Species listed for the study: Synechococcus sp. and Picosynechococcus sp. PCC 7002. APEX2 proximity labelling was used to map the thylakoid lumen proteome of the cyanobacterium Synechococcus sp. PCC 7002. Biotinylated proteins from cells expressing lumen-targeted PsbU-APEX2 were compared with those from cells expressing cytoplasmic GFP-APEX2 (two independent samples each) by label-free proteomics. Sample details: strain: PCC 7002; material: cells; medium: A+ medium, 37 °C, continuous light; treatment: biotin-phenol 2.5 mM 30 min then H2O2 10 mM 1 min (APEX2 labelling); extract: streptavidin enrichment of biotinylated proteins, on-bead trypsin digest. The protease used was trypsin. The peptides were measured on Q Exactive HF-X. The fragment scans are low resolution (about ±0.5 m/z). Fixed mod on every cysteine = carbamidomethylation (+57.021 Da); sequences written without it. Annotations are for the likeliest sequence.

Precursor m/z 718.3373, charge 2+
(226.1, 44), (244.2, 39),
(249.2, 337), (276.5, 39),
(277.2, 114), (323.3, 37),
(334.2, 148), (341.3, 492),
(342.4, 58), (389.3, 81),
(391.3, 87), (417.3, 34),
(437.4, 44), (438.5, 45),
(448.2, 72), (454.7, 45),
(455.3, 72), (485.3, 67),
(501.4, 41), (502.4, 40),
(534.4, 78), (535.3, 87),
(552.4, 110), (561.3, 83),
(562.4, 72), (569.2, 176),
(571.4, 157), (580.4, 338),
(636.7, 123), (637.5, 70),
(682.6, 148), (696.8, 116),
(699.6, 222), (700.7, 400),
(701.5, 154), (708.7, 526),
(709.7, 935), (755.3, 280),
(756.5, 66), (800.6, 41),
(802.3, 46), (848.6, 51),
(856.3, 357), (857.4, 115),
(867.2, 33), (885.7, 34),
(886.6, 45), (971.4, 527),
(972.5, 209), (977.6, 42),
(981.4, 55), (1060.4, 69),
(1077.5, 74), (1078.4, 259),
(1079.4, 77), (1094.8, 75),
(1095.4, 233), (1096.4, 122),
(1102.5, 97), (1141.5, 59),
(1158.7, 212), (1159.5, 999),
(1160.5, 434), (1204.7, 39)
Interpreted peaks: 244.2: y2 +PK, 341.3: y3 +P, 455.3: y4 +N, 569.2: y5 +N, 755.3: y6 +W, 856.3: y7 +T, 971.4: y8 +D, 1102.5: y9 +M, 1159.5: y10 +G, 580.4: y10++, 636.7: y11++ +L, 277.2: b2 +YL, 334.2: b3 +G, 981.4: b8, 1095.4: b9 +N, 226.1: y2-H2O, 1141.5: y10-H2O, 571.4: y10-H2O++, 448.2: b4-NH3, 1077.5: b9-H2O, 1078.4: b9-NH3, 249.2: a2, 709.7: precursor-H2O++, 857.4: y7 M+1, 972.5: y8 M+1, 1079.4: b9-NH3 M+1, 1096.4: b9 M+1, 1160.5: y10 M+1
ID: YLGMDTWNNPPK
Probability correct: 0.99
Alternatives: -
Mods: none
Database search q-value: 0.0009
Measured neutral mass: 1434.660 Da
Order not fixed by the main ion series: P11-K12